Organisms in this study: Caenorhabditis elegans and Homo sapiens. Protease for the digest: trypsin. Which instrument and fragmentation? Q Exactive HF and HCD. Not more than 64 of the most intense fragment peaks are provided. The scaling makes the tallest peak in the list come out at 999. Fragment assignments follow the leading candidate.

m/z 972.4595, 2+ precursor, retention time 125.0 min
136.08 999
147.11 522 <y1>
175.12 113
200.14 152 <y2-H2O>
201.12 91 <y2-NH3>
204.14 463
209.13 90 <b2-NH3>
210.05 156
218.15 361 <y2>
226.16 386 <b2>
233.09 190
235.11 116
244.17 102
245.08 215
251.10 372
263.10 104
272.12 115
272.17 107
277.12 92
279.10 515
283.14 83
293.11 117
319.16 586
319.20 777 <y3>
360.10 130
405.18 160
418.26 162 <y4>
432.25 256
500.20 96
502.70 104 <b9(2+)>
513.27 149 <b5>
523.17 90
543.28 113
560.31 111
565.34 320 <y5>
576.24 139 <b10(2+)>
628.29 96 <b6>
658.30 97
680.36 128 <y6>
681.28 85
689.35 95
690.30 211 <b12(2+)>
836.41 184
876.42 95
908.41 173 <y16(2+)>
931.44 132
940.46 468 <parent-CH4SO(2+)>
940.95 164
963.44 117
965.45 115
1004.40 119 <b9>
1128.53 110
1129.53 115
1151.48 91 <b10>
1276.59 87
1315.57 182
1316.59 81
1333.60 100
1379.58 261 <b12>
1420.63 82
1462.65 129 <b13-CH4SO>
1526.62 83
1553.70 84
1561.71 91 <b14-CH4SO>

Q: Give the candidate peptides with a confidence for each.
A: KPTADDNM[Oxidation]DFLDFVTAK (99%)

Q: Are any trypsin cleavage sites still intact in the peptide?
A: No missed sites.

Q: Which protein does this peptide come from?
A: Nucleolar protein 16 (CELE_F49E2.5, A0A4V0IKJ7, Caenorhabditis elegans), residues 322 to 338.